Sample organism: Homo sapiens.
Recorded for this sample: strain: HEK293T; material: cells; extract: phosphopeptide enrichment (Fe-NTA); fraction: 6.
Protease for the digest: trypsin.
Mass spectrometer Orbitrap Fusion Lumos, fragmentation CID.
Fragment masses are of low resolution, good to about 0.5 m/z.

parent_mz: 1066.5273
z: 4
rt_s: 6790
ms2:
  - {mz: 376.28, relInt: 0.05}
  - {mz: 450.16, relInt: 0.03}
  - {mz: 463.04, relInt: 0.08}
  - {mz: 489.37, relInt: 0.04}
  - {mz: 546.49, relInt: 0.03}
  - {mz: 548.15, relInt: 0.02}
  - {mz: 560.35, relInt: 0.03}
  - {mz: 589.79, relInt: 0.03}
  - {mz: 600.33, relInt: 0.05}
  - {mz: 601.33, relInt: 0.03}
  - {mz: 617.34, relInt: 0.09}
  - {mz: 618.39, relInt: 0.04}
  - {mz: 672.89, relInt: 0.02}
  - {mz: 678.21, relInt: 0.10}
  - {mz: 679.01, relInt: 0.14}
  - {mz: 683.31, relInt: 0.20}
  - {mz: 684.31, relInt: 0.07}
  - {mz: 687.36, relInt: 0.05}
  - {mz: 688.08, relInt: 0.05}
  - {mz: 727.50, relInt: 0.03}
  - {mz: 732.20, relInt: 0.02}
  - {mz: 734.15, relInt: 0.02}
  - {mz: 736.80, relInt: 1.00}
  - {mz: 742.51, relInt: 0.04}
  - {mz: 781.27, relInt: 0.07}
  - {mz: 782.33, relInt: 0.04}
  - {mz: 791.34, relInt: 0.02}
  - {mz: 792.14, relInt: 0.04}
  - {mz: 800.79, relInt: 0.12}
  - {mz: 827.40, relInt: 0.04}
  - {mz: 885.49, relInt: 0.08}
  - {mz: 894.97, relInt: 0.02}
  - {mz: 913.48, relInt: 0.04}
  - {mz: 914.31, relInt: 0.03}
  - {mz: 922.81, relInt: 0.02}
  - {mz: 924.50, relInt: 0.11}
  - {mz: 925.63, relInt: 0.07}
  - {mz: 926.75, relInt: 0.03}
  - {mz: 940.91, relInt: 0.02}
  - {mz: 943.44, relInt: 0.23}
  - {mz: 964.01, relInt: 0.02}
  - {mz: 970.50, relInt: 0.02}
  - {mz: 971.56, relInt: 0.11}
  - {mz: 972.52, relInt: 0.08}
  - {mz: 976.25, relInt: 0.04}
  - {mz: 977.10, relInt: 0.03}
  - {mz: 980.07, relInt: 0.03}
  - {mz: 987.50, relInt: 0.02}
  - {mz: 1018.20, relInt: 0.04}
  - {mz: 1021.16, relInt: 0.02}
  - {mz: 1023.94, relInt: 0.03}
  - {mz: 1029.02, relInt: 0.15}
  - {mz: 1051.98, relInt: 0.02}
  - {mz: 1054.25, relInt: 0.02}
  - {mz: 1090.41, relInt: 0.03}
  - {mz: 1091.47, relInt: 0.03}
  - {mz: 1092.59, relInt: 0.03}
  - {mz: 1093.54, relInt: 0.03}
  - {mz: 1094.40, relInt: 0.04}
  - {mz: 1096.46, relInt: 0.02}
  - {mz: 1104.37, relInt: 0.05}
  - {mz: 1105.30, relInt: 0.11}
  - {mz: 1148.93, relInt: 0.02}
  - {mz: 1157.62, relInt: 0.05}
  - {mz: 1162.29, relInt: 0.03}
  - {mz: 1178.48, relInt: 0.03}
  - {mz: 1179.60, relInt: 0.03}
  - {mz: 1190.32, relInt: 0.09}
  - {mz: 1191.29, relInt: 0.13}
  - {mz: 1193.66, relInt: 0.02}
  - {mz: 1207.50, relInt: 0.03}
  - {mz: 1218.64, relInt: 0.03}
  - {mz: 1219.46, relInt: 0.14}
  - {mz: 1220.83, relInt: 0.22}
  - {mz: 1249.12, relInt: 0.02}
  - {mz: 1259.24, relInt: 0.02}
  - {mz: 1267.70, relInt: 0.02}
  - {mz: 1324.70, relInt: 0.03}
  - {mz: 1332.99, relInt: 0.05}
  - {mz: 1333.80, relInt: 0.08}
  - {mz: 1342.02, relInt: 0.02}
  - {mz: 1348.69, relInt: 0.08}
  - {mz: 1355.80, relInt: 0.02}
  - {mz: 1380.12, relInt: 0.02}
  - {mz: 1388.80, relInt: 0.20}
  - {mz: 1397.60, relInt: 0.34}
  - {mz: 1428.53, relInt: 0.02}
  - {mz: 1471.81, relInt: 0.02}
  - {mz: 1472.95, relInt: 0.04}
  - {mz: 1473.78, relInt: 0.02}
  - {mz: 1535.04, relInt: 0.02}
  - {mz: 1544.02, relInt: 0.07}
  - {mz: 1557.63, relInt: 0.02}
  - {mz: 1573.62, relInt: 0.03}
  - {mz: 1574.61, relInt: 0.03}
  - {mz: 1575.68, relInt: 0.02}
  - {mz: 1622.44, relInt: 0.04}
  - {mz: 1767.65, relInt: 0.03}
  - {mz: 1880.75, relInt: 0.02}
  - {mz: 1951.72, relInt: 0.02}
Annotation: 376.28 y1 | 489.37 y2 | 560.35 y3 | 617.34 y4 | 827.40 y6 | 924.50 y7 | 1178.48 y9 | 1471.81 y12 | 800.79 y13^2 | 943.44 y16^2 | 971.56 y17^2 | 1029.02 y18^2 | 781.27 b5 | 1219.46 b9 | 1190.32 b20^2 | 687.36 y12-98^2 | 683.31 b5-98 | 1218.64 b10-98 | 618.39 y4 iso1 | 684.31 b5-98 iso1 | 782.33 b5 iso1 | 925.63 y7 iso1
Likeliest peptide: [+229.1629]-EGALT[+79.9663]PPPFPSSFELAQENGPGMQPPVSS[+79.9663]PPLGALK[+229.1629], probability 70%; alternatively [+229.1629]-EGALTPPPFPSS[+79.9663]FELAQENGPGMQPPVSS[+79.9663]PPLGALK[+229.1629], probability 10%; alternatively [+229.1629]-EGALTPPPFPS[+79.9663]SFELAQENGPGMQPPVSS[+79.9663]PPLGALK[+229.1629], probability 10%
The site of the modification is ambiguous.
Protein: Zinc finger protein 687 (ZNF687, Q8N1G0)